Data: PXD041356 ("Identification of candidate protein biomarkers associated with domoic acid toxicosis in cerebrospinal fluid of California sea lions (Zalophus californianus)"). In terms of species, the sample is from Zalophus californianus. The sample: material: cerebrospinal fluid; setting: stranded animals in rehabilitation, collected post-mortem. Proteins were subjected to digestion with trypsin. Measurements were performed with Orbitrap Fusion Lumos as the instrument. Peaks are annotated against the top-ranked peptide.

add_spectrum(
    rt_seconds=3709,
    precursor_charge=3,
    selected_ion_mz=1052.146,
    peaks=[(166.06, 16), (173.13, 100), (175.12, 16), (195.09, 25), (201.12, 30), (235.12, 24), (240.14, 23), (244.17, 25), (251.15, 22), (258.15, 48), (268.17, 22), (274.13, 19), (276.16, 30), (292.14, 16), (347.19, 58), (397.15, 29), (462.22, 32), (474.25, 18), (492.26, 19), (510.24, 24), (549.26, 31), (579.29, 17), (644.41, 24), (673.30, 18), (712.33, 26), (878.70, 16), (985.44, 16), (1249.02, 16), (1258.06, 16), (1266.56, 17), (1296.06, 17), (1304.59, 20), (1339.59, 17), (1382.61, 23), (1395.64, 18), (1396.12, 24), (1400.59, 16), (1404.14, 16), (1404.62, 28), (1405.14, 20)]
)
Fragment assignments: y2+ (276.16) | y3+ (347.19) | y4+ (462.22) | y5+ (549.26) | y6+ (712.33) | y26++ (1400.59) | y28+++ (985.44) | b2+ (201.12) | b3+ (258.15) | b5+ (492.26) | b6+ (579.29) | b27++ (1404.62) | b3-H2O+ (240.14) | b5-H2O+ (474.25) | b27-H2O++ (1395.64) | b27-NH3++ (1396.12) | a2+ (173.13) | internal-HG (195.09) | internal-PH (235.12) | internal-IH (251.15) | internal-LGP (268.17) | internal-GPH (292.14) | internal-HGSD (397.15)
Putative peptide: SLGPHSCSANGPGLYLIHGSDLYCYSDAEK, probable
Theoretical neutral mass: 3153.4172 Da
Intensity explained: 68%
Protein match: Hemopexin (HPX, A0A6J2C3G1)
Residues: 413-442
Species: Zalophus californianus